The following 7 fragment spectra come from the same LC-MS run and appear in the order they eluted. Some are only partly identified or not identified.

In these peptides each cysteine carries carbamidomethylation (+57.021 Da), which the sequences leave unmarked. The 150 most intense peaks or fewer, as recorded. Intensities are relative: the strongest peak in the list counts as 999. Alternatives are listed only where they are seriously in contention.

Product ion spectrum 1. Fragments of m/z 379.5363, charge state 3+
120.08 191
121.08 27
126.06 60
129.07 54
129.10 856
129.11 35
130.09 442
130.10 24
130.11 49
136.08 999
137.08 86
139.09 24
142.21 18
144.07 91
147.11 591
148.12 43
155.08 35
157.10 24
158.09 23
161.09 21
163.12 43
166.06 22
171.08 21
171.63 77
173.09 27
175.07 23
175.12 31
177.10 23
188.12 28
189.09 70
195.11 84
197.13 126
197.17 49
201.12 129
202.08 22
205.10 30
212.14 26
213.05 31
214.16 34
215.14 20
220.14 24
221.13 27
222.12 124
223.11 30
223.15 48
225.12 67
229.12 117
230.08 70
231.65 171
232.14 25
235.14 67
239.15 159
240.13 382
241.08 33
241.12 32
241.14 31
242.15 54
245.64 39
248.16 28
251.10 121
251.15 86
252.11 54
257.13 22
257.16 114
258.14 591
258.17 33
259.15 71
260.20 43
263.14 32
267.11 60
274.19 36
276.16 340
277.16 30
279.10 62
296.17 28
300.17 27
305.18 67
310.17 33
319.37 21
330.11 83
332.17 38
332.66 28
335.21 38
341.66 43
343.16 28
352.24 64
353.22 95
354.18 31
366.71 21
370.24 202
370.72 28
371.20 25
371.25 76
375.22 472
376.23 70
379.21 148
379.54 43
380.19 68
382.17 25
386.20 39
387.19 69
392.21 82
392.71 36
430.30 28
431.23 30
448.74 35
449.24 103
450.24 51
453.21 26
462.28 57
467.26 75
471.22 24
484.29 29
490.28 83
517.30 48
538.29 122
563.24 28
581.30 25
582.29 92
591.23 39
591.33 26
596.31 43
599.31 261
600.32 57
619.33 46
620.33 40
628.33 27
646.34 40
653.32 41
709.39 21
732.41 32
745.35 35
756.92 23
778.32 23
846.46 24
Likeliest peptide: KQINDYVEK (confidence 99%)
Calculated monoisotopic mass: 1135.5873 Da | Organism: Homo sapiens | Residues the ladder does not order: K1-Q2
Fragment matches: y1-H2O 129.10 | y1-NH3 130.09 | immonium Y 136.08 | immonium Y+i 137.08 | y1 147.11 | y1+i 148.12 | y3(2+) 188.12 | int VE-CO 201.12 | int ND-CO 202.08 | int QI-CO 214.16 | int VE 229.12 | int ND 230.08 | int YV-CO 235.14 | b2-H2O 239.15 | b2-NH3 240.13 | int QI 242.15 | int DY-CO 251.10 | b2 257.16 | y2-H2O 258.14 | y2-H2O+i 259.15 | int YV 263.14 | y2 276.16 | y2+i 277.16 | int DY 279.10 | int IND 343.16 | b3-H2O 352.24 | b3-NH3 353.22 | b3 370.24 | b3+i 371.25 | y3 375.22 | y3+i 376.23 | b7(2+) 431.23 | b4-NH3 467.26 | int QIND 471.22 | b4 484.29 | y4 538.29 | b5-H2O 581.30 | b5-NH3 582.29 | b5 599.31 | b5+i 600.32 | y5 653.32 | b6-NH3 745.35

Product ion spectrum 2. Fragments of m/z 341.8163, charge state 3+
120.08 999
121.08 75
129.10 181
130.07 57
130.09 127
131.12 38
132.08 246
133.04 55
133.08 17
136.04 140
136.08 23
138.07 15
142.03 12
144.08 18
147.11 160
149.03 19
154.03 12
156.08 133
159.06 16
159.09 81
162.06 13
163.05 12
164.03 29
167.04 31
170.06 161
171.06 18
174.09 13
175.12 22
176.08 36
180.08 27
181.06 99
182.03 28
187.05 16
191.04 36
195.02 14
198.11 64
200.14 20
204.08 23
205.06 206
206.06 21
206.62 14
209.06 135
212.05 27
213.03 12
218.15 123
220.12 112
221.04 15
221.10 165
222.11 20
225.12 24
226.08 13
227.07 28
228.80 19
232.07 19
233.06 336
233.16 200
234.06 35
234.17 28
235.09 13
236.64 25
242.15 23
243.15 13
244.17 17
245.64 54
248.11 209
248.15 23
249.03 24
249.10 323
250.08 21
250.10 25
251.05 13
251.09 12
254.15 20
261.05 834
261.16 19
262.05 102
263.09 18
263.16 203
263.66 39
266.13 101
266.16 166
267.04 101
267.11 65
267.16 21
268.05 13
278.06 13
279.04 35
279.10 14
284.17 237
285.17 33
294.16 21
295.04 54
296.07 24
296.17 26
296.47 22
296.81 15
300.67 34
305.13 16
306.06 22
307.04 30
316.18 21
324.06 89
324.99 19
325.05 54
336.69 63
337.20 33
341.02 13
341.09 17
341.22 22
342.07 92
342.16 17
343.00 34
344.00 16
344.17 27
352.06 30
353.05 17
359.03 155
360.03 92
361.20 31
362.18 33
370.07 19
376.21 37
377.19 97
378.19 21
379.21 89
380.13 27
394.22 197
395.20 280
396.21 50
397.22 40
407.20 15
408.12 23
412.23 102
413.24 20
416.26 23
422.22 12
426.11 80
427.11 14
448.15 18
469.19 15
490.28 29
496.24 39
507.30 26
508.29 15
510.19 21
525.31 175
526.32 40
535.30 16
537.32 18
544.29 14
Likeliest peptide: unidentified

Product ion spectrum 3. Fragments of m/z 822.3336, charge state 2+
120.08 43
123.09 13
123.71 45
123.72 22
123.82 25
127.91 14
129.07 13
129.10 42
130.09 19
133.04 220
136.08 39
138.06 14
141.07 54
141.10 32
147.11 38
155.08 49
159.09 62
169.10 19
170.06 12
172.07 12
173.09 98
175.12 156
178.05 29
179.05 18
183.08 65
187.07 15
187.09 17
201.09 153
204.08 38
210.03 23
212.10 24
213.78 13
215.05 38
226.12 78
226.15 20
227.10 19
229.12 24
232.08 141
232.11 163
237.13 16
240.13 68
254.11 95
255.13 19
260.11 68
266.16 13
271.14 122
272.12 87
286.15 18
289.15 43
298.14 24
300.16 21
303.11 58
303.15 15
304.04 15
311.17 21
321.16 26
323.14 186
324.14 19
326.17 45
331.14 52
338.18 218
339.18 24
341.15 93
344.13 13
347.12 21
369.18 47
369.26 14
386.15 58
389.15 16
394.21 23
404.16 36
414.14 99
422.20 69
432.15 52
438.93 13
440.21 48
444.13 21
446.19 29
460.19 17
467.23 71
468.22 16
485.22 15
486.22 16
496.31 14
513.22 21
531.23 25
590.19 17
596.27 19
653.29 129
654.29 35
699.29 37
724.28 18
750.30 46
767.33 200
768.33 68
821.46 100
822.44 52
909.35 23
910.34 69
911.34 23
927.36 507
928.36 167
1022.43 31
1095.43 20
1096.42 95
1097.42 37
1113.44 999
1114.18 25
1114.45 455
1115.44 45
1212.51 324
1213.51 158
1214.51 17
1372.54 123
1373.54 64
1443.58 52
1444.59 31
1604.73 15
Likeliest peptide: EAACVWCNGEEYR (confidence 99%)
Calculated monoisotopic mass: 1642.6504 Da | Organism: Homo sapiens | Residues the ladder does not order: E1-A2
Fragment matches: immonium C(cam) 133.04 | immonium Y 136.08 | immonium W 159.09 | int NG 172.07 | a2 173.09 | y1 175.12 | b2-H2O 183.08 | int GE 187.07 | b2 201.09 | int AC-CO 204.08 | int AC 232.08 | int CV-CO 232.11 | b3-H2O 254.11 | int CV 260.11 | b3 272.12 | int VW 286.15 | int AAC 303.11 | y2-NH3 321.16 | int ACV 331.14 | y2 338.18 | y2+i 339.18 | int WC 347.12 | a4 404.16 | b4-H2O 414.14 | b4 432.15 | int CVW 446.19 | y3 467.23 | y3+i 468.22 | b5-H2O 513.22 | b5 531.23 | y4 596.27 | y5 653.29 | y5+i 654.29 | b6-H2O 699.29 | y6-NH3 750.30 | y6 767.33 | y6+i 768.33 | y7-H2O 909.35 | y7-NH3 910.34 | y7-NH3+i 911.34 | y7 927.36 | y7+i 928.36 | y8-H2O 1095.43 | y8-NH3 1096.42 | y8-NH3+i 1097.42 | y8 1113.44 | y8+i 1114.45 | y9 1212.51 | y9+i 1213.51 | y9+2i 1214.51 | y10 1372.54 | y10+i 1373.54 | y11 1443.58 | y11+i 1444.59

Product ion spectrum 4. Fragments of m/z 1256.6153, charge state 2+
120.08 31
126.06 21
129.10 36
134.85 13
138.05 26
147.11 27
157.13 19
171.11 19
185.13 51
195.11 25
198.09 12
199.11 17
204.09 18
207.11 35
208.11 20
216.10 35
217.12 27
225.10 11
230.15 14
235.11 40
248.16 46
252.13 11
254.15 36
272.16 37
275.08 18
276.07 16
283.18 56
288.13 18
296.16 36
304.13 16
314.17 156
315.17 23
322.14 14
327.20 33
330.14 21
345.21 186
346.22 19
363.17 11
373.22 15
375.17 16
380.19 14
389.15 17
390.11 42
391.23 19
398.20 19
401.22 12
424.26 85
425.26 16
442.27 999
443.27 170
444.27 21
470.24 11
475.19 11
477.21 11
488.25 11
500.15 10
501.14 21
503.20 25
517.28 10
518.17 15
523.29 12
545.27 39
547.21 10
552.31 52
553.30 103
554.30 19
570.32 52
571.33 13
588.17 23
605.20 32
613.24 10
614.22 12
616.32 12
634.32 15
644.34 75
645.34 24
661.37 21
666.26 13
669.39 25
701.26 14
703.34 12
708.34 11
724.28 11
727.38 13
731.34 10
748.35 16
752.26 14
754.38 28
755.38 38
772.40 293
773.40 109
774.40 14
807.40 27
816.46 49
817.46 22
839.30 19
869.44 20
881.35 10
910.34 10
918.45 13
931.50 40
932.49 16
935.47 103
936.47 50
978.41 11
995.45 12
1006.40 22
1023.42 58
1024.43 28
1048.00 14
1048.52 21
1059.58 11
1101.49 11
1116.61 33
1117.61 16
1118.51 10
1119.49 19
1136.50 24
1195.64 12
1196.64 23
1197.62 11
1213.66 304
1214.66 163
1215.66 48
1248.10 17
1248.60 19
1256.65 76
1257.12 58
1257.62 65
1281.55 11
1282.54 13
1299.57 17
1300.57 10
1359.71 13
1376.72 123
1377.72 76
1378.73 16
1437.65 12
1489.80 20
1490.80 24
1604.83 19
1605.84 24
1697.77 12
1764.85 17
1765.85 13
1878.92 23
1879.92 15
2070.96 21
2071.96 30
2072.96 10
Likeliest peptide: IASFSQNCDIYPGKDFVQPPTK (confidence 99%)
Calculated monoisotopic mass: 2511.2104 Da | Organism: Homo sapiens | Residues the ladder does not order: I1-A2, F4-Q6
Fragment matches: immonium F 120.08 | y1-H2O 129.10 | y1 147.11 | a2 157.13 | int PT-CO 171.11 | b2 185.13 | int PP 195.11 | int SQ-H2O 198.09 | int PT 199.11 | int SF-CO 207.11 | int SQ 216.10 | y2-H2O 230.15 | int SF 235.11 | y2 248.16 | b3-H2O 254.15 | b3 272.16 | int NC 275.08 | int CD 276.07 | int PGK 283.18 | int PPT 296.16 | int SFS-H2O 304.13 | int SFS 322.14 | y3-H2O 327.20 | int SQN 330.14 | y3 345.21 | y3+i 346.22 | int FSQ 363.17 | int CDI 389.15 | int NCD 390.11 | int PGKD 398.20 | b4-H2O 401.22 | y4-H2O 424.26 | y4-H2O+i 425.26 | y4 442.27 | y4+i 443.27 | y4+2i 444.27 | int FSQN 477.21 | b5-H2O 488.25 | int QNCD 518.17 | int PGKDF 545.27 | y5-H2O 552.31 | y5-NH3 553.30 | y5-NH3+i 554.30 | y5 570.32 | y5+i 571.33 | b6 634.32 | int PGKDFV 644.34 | int PGKDFV+i 645.34 | y6 669.39 | b7-NH3 731.34 | b7 748.35 | y7 816.46 | y7+i 817.46 | y8 931.50 | b9-NH3 1006.40 | b9 1023.42 | b9+i 1024.43 | y9 1059.58 | y10 1116.61 | y10+i 1117.61 | b10-NH3 1119.49 | b10 1136.50 | y11-H2O 1195.64 | y11-NH3 1196.64 | y11 1213.66 | y11+i 1214.66 | y11+2i 1215.66 | parent-NH3(2+) 1248.10 | parent-NH3(2+)+i 1248.60 | b11-H2O 1281.55 | b11-NH3 1282.54 | b11 1299.57 | b11+i 1300.57 | y12 1376.72 | y12+i 1377.72 | y12+2i 1378.73 | y13 1489.80 | y13+i 1490.80 | y14 1604.83 | y14+i 1605.84 | y15 1764.85 | y15+i 1765.85 | y16 1878.92 | y16+i 1879.92 | b18 2070.96 | b18+i 2071.96 | b18+2i 2072.96

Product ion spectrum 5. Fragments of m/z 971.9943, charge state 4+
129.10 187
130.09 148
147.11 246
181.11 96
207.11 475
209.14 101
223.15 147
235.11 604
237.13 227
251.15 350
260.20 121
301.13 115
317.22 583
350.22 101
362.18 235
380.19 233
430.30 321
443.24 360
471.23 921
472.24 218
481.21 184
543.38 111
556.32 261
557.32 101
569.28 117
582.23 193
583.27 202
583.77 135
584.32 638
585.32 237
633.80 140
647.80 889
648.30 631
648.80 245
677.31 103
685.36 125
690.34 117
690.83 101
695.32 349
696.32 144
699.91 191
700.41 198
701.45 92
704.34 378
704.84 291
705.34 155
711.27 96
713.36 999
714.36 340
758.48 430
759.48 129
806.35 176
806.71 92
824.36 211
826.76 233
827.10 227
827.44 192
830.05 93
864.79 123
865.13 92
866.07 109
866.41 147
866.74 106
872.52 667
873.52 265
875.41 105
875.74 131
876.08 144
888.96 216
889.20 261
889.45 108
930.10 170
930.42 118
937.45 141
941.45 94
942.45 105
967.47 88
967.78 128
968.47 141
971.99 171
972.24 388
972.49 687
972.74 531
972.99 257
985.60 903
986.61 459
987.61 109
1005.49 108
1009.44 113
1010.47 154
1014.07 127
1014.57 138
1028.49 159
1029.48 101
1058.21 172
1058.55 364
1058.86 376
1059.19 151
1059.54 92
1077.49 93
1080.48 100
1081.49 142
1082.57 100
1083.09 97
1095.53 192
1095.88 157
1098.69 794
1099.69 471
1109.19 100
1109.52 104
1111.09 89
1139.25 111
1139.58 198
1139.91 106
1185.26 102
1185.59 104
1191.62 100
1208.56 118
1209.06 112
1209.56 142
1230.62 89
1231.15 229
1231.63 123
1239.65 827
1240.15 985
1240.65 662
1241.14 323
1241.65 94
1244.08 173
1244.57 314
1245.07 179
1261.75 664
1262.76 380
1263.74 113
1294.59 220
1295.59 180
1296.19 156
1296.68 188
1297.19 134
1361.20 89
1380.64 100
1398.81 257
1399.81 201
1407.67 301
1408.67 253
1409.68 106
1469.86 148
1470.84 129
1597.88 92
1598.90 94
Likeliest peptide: SFVHLEPMSHELPCGHTQTVQAHYILNGGTLLGLK (confidence 99%)
Calculated monoisotopic mass: 3883.9502 Da | Organism: Homo sapiens | Residues the ladder does not order: S1-F2, V3-H4, P7-M8, P13-C14, G15-H16, T17-Q21, G29-T30
Fragment matches: y1-H2O 129.10 | y1-NH3 130.09 | y1 147.11 | a2 207.11 | int VH-CO 209.14 | int HL-CO 223.15 | b2 235.11 | int VH 237.13 | int HL 251.15 | y2 260.20 | int HY 301.13 | y3 317.22 | int VHL 350.22 | int HLE-H2O 362.18 | int HLE 380.19 | y4 430.30 | a4 443.24 | b4 471.23 | b4+i 472.24 | y5 543.38 | a5 556.32 | a5+i 557.32 | int PMSHE 582.23 | b10(2+) 583.27 | b10(2+)+i 583.77 | b5 584.32 | b5+i 585.32 | b11(2+) 647.80 | b11(2+)+i 648.30 | b11(2+)+2i 648.80 | a6 685.36 | y13(2+) 699.91 | y13(2+)+i 700.41 | y7 701.45 | b12(2+) 704.34 | b12(2+)+i 704.84 | b12(2+)+2i 705.34 | b6 713.36 | b6+i 714.36 | y8 758.48 | y8+i 759.48 | y23(3+) 826.76 | y23(3+)+i 827.10 | y23(3+)+2i 827.44 | y9 872.52 | y9+i 873.52 | b23(3+) 875.41 | b23(3+)+i 875.74 | b23(3+)+2i 876.08 | b8 941.45 | b8+i 942.45 | b25(3+) 967.47 | parent(4+) 971.99 | parent(4+)+i 972.24 | parent(4+)+2i 972.49 | parent(4+)+3i 972.74 | y10 985.60 | y10+i 986.61 | y10+2i 987.61 | b9-H2O 1010.47 | y19(2+) 1014.07 | y19(2+)+i 1014.57 | b9 1028.49 | y29(3+) 1058.21 | y29(3+)+i 1058.55 | y11 1098.69 | y11+i 1099.69 | y21(2+) 1111.09 | b21(2+) 1208.56 | b21(2+)+i 1209.06 | b21(2+)+2i 1209.56 | y23-NH3(2+) 1231.15 | y23(2+) 1239.65 | y23(2+)+i 1240.15 | y23(2+)+2i 1240.65 | y23(2+)+3i 1241.14 | b22(2+) 1244.08 | y12 1261.75 | y12+i 1262.76 | b11 1294.59 | b11+i 1295.59 | y24(2+) 1296.19 | y24(2+)+i 1296.68 | y24(2+)+2i 1297.19 | y13 1398.81 | y13+i 1399.81 | b12 1407.67 | b12+i 1408.67 | b12+2i 1409.68 | y14 1469.86

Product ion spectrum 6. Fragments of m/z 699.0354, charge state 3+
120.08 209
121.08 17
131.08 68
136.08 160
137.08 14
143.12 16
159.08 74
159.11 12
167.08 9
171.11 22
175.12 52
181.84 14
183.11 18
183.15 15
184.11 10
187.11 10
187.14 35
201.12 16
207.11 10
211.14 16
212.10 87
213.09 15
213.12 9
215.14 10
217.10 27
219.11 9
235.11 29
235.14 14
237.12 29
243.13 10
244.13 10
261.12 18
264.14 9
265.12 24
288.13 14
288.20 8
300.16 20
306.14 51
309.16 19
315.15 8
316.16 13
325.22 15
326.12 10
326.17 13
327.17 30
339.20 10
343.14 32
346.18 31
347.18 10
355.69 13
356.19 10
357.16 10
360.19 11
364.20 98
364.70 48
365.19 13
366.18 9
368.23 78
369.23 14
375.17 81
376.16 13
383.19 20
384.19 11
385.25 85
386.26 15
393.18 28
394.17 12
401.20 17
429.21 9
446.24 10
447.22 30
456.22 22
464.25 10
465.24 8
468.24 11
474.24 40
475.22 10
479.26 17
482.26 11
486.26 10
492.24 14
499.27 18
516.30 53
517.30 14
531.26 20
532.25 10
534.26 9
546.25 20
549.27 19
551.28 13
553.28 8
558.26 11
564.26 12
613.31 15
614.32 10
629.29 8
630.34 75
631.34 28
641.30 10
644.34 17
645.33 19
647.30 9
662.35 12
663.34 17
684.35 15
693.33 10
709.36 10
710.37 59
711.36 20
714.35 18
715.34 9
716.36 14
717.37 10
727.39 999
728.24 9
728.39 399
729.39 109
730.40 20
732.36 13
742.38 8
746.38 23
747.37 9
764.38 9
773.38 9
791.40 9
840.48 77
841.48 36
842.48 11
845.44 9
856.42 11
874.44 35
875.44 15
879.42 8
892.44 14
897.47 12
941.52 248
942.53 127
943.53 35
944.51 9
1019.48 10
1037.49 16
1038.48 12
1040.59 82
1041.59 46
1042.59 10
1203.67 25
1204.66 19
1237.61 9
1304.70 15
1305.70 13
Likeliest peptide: SAFSVGLETYVTIPNMPIR (confidence 99%)
Calculated monoisotopic mass: 2094.0820 Da | Organism: Homo sapiens | Residues the ladder does not order: S1-A2
Fragment matches: immonium F 120.08 | immonium F+i 121.08 | a2 131.08 | immonium Y 136.08 | immonium Y+i 137.08 | int GL-CO 143.12 | b2 159.08 | int SV-CO 159.11 | int GL 171.11 | y1 175.12 | int VT-H2O 183.11 | int IP-CO 183.15 | int PN-CO 184.11 | int SV 187.11 | int TI-CO 187.14 | int VT 201.12 | int FS-CO 207.11 | int IP 211.14 | int PN 212.10 | int TI 215.14 | int FS-H2O 217.10 | int AF 219.11 | int FS 235.11 | int TY-CO 237.12 | int LE 243.13 | int SVG 244.13 | int TY 265.12 | b3-H2O 288.13 | y2 288.20 | int GLE 300.16 | b3 306.14 | int PNM 343.14 | y6-NH3(2+) 355.69 | y6-NH3(2+)+i 356.19 | y6(2+) 364.20 | y6(2+)+i 364.70 | y3-NH3 368.23 | y3-NH3+i 369.23 | b4-H2O 375.17 | y3 385.25 | y3+i 386.26 | b4 393.18 | int GLET 401.20 | a5 464.25 | int TYVT 465.24 | b5-H2O 474.24 | b5 492.24 | y4-NH3 499.27 | y4 516.30 | y4+i 517.30 | b6-H2O 531.26 | b6 549.27 | int PNMPI 553.28 | y5-NH3 613.31 | y5-NH3+i 614.32 | y5 630.34 | y5+i 631.34 | b7-H2O 644.34 | b7 662.35 | y6-NH3 710.37 | y6-NH3+i 711.36 | y6 727.39 | y6+i 728.39 | y6+2i 729.39 | y6+3i 730.40 | b8-H2O 773.38 | b8 791.40 | y7 840.48 | y7+i 841.48 | y7+2i 842.48 | b9-H2O 874.44 | b9-H2O+i 875.44 | b9 892.44 | y8 941.52 | y8+i 942.53 | y8+2i 943.53 | b10-H2O 1037.49 | y9 1040.59 | y9+i 1041.59 | y9+2i 1042.59 | b12-H2O 1237.61 | y11 1304.70 | y11+i 1305.70

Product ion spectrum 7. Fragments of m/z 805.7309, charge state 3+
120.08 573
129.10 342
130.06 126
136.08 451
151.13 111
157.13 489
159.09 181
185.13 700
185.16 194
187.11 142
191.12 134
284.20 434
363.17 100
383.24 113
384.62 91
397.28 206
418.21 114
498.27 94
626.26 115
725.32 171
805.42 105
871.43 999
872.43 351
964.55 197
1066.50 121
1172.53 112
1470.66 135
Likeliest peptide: unassigned

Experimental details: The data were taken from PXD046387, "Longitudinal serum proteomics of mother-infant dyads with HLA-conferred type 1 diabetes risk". Organism: Homo sapiens. Serum diluted in 8 M urea, reduced (DTT), alkylated (IAA), trypsin digested, SepPak desalted; 500 ng on EASY-nLC 1200 with 40 cm C18 column, Q Exactive HF, data-dependent top-15 HCD. Conditions of this sample: material: cord blood serum; clinical group: HLA-conferred type 1 diabetes risk; time: birth. The protease used was trypsin. Which instrument and fragmentation? Q Exactive HF and HCD.